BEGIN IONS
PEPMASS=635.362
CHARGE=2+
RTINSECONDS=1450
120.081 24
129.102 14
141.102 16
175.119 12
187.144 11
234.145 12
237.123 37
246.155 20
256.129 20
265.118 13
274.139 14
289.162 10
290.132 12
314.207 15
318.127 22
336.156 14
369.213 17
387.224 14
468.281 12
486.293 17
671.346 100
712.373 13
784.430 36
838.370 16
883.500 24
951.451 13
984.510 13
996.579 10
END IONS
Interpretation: TATLVIPVGENR 50%; alternatively TATLVLPVGENR 50%
Leucine and isoleucine cannot be told apart here.
Marked peaks (top candidate):
* 175.119 = y(1)
* 289.162 = y(2)
* 671.346 = y(6)
* 784.430 = y(7)
* 883.500 = y(8)
* 996.579 = y(9)
* 274.139 = b(3)
* 387.224 = b(4)
* 486.293 = b(5)
* 256.129 = b(3)-H2O
* 369.213 = b(4)-H2O
* 468.281 = b(5)-H2O
* 314.207 = TLV internal

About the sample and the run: Metaproteomic analysis of biological traces recovered from historical garments to identify proteins from humans, microbes and other organisms. Thirteen textile samples were analysed. Conditions of this sample: material: biological traces on historical clothing; extract: SDS-PAGE single band, trypsin digest. The peptides result from digestion with trypsin. Which instrument? Orbitrap Astral.